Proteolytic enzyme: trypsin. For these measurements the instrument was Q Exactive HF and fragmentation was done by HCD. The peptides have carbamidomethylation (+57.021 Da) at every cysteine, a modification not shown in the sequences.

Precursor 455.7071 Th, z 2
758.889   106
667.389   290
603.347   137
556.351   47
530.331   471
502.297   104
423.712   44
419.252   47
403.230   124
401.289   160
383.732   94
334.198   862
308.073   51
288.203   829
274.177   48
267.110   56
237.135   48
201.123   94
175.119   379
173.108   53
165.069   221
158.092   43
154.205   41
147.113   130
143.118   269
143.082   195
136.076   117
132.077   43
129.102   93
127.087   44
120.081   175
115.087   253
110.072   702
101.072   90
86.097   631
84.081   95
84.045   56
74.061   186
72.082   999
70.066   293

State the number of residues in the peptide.
The peptide is 7 residues long.

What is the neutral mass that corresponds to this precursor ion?
It comes to 909.400 Da, via (m/z − 1.00728) × 2.

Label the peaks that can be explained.
y1 +R	175.119
y2 +L	288.203
y3 +D	403.230
y4 +V	502.297
y5 +T	603.347
b2 +M(+15.99)C	308.073
y1-NH3	158.092
precursor-CH4SO++	423.712
imm(V)	72.082
imm(T)	74.061
imm(L/I)	86.097

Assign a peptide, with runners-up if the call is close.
{"M(+15.99)CTVDLR": "90%"}

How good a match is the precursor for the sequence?
A theoretical m/z of 455.7097 puts the error at -5.7 ppm.

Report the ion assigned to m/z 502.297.
m/z: 502.297 | Ion: y4 | Description: the last 4 residues (VDLR), charge 1+